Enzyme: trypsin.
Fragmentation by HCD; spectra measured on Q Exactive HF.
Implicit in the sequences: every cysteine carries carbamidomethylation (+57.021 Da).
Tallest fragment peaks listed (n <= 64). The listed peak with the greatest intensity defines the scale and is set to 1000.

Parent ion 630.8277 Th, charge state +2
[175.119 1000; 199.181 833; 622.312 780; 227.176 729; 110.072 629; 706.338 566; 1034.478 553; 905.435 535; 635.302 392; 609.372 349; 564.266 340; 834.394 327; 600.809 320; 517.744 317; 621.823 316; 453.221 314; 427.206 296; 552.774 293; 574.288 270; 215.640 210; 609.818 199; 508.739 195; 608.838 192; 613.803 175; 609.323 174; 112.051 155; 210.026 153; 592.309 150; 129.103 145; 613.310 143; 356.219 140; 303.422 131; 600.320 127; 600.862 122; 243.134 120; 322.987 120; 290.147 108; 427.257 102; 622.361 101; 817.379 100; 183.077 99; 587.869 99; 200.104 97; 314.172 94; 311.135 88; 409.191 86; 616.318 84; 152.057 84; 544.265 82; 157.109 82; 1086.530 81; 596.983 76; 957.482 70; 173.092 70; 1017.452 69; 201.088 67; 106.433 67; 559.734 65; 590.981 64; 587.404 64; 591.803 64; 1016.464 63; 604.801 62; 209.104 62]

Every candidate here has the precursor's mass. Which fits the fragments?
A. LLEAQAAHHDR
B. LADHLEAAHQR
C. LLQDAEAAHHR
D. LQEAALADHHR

A: LLEAQAAHHDR. b and y ions with a match: 16 for A, 3 for B, 6 for C and 5 for D.

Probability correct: 99%
Identified fragments:
mz,ion
175.119,y1 +R
290.147,y2 +D
427.206,y3 +H
564.266,y4 +H
635.302,y5 +A
706.338,y6 +A
834.394,y7 +Q
905.435,y8 +A
453.221,y8(2+)
1034.478,y9 +E
517.744,y9(2+)
574.288,y10(2+) +L
227.176,b2 +LL
356.219,b3 +E
427.257,b4 +A
1086.530,b10
157.109,y1-H2O
409.191,y3-H2O
817.379,y7-NH3
1016.464,y9-H2O
1017.452,y9-NH3
508.739,y9-H2O(2+)
609.323,b6-NH3
199.181,a2
621.823,precursor-H2O(2+)
622.312,precursor-NH3(2+)
173.092,internal-EA-CO
183.077,internal-EA-H2O
200.104,internal-AQ
201.088,internal-EA
209.104,internal-AH
243.134,internal-LE
314.172,internal-LEA
110.072,H immonium